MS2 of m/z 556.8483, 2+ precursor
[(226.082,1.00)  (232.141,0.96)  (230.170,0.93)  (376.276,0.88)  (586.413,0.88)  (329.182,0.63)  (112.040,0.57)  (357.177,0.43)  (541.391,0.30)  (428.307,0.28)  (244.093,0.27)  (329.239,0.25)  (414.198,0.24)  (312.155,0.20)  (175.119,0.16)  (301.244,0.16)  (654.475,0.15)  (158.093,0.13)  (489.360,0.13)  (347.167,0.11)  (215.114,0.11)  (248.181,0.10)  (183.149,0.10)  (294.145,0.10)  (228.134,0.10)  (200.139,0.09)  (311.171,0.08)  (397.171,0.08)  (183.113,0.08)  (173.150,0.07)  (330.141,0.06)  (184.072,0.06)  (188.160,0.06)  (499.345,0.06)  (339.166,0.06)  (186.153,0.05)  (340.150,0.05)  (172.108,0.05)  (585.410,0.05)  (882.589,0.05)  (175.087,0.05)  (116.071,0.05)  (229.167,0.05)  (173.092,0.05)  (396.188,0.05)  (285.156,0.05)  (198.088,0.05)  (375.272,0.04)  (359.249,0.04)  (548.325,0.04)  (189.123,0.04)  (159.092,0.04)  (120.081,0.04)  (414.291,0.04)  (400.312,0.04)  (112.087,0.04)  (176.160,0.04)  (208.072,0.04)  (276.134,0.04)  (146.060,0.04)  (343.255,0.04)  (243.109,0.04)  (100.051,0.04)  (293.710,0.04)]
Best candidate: [+42.0106]-SNIGIPIK[+229.1629]
Probability: 0.99
Mods: acetylation on the N-terminus and a TMT 6/10/11-plex tag on K8 | Error: +1.5 ppm | Matched intensity: 53% | Taxon: Emiliania huxleyi | Neutral mass: 1111.682 Da
Explained peaks: 376.28 y(1), 489.36 y(2), 586.41 y(3), 244.09 b(2), 357.18 b(3), 414.20 b(4), 359.25 y(1)-NH3, 226.08 b(2)-H2O, 339.17 b(3)-H2O, 340.15 b(3)-NH3, 396.19 b(4)-H2O, 397.17 b(4)-NH3, 329.18 a(3), 200.14 int(NI-CO), 228.13 int(NI), 285.16 int(NIG), 230.17 tag ion

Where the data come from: The biological source of the sample is Emiliania huxleyi. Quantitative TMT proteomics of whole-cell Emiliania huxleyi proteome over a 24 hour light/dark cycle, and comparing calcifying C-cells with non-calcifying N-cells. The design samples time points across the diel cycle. For digestion, trypsin was used. Spectra were recorded on Q Exactive HF using HCD fragmentation.